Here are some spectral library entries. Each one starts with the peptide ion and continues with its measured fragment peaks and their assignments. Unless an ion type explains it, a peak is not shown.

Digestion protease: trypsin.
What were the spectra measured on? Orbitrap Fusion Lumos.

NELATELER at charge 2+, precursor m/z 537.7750
175.12 21 y1
216.10 29 a2
226.08 13 b2-H2O
244.09 35 b2
340.15 4 b3-NH3
357.18 17 b3
417.25 11 y3
546.29 14 y4
647.34 47 y5
700.36 7 y6-H2O
718.37 100 y6
831.46 93 y7
960.49 4 y8
Match probability: 99%

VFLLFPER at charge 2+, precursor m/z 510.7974
120.08 29 imm(F)
175.12 13 y1
199.18 6 internal-LL-CO
219.15 51 a2
227.10 2 internal-PE
227.18 4 internal-LL
233.16 8 internal-FL-CO
247.14 42 b2
261.16 6 internal-FL
360.23 10 b3
374.24 3 internal-FLL
384.19 18 y3-NH3
401.22 23 y3
531.26 6 y4-NH3
548.28 55 y4
661.36 69 y5
757.42 1 y6-NH3
774.45 100 y6
921.52 20 y7
Match probability: 99%

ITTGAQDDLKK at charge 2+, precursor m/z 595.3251
129.10 45 y1-H2O
130.09 8 y1-NH3
147.11 12 y1
187.14 19 a2
197.13 8 b2-H2O
215.14 11 b2
275.21 6 y2
331.16 4 internal-TTGA
388.29 8 y3
426.24 4 b5-H2O
503.32 6 y4
618.35 6 y5
729.38 4 y6-NH3
746.40 11 y6
817.44 16 y7
874.46 43 y8
975.51 100 y9
1076.56 31 y10
Match probability: 99%

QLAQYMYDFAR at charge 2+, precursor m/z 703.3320
136.08 15 imm(Y)
175.12 34 y1
185.13 10 internal-LA
214.16 27 a2
224.14 12 b2-H2O
225.12 6 b2-NH3
242.15 12 b2
296.16 12 b3-NH3
313.19 16 b3
393.23 36 y3
424.22 6 b4-NH3
508.25 10 y4
587.28 6 b5-NH3
671.32 33 y5
802.35 57 y6
965.42 76 y7
1076.45 18 y8-NH3
1093.48 37 y8
1164.51 100 y9
1277.60 10 y10
Match probability: 99%